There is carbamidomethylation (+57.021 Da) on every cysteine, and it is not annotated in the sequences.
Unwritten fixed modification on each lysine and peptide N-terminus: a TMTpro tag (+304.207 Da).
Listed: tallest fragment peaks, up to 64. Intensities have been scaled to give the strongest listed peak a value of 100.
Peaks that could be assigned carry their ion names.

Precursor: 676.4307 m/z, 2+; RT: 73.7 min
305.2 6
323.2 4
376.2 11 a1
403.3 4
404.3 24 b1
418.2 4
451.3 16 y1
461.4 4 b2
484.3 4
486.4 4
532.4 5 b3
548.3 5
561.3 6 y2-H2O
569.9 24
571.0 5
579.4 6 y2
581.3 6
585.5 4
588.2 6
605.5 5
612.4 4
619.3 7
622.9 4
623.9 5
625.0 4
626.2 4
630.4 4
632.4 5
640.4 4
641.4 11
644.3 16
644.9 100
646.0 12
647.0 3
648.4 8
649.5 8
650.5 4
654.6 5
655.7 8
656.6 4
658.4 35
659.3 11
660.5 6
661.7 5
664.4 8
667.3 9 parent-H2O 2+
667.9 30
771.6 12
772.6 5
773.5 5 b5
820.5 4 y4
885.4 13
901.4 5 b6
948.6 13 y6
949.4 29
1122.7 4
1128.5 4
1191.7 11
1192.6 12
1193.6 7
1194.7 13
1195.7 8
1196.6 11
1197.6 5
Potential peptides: {"VGALQQK": 0.95}
Elemental formula: C48[13C]14H108N12[15N]4O16
Precursor mass error: -0.9 ppm
Matched intensity: 17%
Backbone bonds with an ion: 5 of 6
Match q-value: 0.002
Protein match: MAX gene-associated protein (MGA, Q8IWI9)
Residues: 1546-1552
Observed mass: 1350.847 Da

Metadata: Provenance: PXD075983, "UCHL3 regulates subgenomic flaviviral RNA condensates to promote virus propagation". Sampled organism(s): Homo sapiens. Sample conditions: strain: HEK293; material: streptavidin pulldown of cell lysate; extract: biotinylated proteins (BASU proximity labelling, streptavidin enrichment); mixed conditions: ZIKV sfRNA-BoxB or control RNA motif, Zika virus or mock infection. Digestion: trypsin. The instrument in this experiment was Q Exactive HF; ions were fragmented by CID. Fragments were measured at unit resolution, so match them within 0.5 m/z.